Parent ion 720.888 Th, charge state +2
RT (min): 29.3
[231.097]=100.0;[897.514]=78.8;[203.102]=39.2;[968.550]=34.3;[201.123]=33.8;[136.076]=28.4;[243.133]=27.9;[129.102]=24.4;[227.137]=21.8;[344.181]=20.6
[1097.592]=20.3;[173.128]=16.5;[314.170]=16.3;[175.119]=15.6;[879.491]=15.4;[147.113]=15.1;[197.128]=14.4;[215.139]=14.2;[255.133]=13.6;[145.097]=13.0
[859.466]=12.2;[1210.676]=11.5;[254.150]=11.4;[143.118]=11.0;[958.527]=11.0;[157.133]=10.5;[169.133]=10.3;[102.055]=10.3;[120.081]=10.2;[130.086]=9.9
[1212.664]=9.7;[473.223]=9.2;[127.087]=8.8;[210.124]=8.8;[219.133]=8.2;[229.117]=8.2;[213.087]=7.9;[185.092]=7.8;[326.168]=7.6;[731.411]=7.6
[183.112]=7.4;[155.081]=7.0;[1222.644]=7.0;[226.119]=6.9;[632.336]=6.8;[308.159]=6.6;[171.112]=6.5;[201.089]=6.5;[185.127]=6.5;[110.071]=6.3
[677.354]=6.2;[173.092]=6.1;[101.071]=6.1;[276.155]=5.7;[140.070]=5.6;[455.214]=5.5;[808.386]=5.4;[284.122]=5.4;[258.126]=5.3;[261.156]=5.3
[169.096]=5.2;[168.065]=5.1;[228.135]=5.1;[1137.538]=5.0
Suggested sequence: TELEAPARPVASLS
Confidence: 0.90
Formula: C62H105N17O22 | Share of listed intensity explained: 56% | Backbone bonds with an ion: 5 of 13 | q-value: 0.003 | Observed mass: 1439.761 Da | Peptide ends: one end was not made by the enzyme | Order not fixed by the main ion series: T1-E2, P6-S12, L13-S14
What each peak is: 231.097 = b2 | 897.514 = y9 | 203.102 = a2 | 968.550 = y10 | 201.123 = y2-H2O | 243.133 = int(EL) | 344.181 = b3 | 1097.592 = y11 | 314.170 = int(LEA) | 197.128 = int(PV) | 215.139 = int(EL-CO) | 1210.676 = y12 | 143.118 = int(VA-CO) | 169.133 = int(PV-CO) | 102.055 = imm. E | 473.223 = b4 | 219.133 = y2 | 213.087 = b2-H2O | 326.168 = b3-H2O | 1222.644 = b12 | 171.112 = int(VA) | 455.214 = b4-H2O | 169.096 = int(AP)

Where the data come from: The biological material was derived from Prorocentrum donghaiense. Experimental condition: material: cells (field phytoplankton); setting: coastal sea, dinoflagellate bloom area; extract: tryptic peptides, high-pH reversed-phase fraction. Peptides were produced with trypsin as the protease. Which instrument and fragmentation? Q Exactive HF and HCD.